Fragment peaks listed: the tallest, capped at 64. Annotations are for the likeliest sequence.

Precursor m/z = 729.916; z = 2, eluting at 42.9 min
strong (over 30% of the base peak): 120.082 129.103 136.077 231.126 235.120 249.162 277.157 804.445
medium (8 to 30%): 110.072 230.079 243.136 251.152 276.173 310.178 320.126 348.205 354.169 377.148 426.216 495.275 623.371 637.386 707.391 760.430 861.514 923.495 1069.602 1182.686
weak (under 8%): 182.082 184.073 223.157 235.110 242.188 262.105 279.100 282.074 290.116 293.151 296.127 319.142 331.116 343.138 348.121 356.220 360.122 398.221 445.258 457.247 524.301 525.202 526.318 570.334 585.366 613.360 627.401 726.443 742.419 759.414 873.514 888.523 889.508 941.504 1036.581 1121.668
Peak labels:
a2 249.162
Y immonium 136.077
b2 277.157
y6 804.445
F immonium 120.082
b5-H2O 637.386
H immonium 110.072
y2 310.178
a7 861.514
internal PHLFK 623.371
internal PHL 348.205
internal PHLF 495.275
y5 707.391
y9 1182.686
y8 1069.602
b7 889.508
y7 941.504
y3 457.247
y4 570.334
y2-NH3 293.151
internal HLFK 526.318
internal HLF 398.221
y1 182.082
b7^2 445.258
Candidates:
1) IYIKHPHLFKY	99%
PTMs: none
Intensity explained: 48%
Source protein: Deoxynucleotidyltransferase terminal-interacting protein 1 (DNTTIP1, Q9H147)
Position in protein: 232-242
Protein's organism: Homo sapiens
Neutral mass: 1457.817 Da
Order taken from the database: I1-Y2

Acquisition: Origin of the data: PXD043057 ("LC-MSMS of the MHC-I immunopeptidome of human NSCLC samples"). Organism of origin: Homo sapiens. The peptides were measured without protease digestion. Spectra were acquired on orbitrap.